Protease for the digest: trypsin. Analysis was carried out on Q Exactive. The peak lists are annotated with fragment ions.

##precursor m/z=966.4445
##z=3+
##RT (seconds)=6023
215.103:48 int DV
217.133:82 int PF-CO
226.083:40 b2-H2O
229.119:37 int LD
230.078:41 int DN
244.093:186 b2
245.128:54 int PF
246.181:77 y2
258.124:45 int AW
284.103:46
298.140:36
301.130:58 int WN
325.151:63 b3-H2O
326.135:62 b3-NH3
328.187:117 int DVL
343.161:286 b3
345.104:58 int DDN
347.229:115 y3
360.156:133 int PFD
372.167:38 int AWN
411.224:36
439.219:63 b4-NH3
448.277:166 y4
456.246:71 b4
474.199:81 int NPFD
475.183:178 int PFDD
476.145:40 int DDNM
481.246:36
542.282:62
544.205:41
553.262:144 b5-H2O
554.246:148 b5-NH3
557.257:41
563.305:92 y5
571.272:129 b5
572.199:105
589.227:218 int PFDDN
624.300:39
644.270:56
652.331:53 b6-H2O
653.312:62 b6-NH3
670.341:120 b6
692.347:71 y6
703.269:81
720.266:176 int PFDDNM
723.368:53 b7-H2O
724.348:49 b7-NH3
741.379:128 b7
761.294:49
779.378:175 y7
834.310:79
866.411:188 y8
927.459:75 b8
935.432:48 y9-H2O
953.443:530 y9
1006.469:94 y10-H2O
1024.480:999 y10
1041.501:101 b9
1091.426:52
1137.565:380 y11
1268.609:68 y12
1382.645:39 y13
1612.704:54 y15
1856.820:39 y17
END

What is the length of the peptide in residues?
Peptide length = 26 residues.

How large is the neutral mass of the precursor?
The value is 2896.312 Da, the product of (m/z − 1.00728) and 3.

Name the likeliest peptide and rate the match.
QDVLDVAWNPFDDNMIASSSEDTTVK
Reliability: 99%

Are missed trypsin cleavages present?
No, none.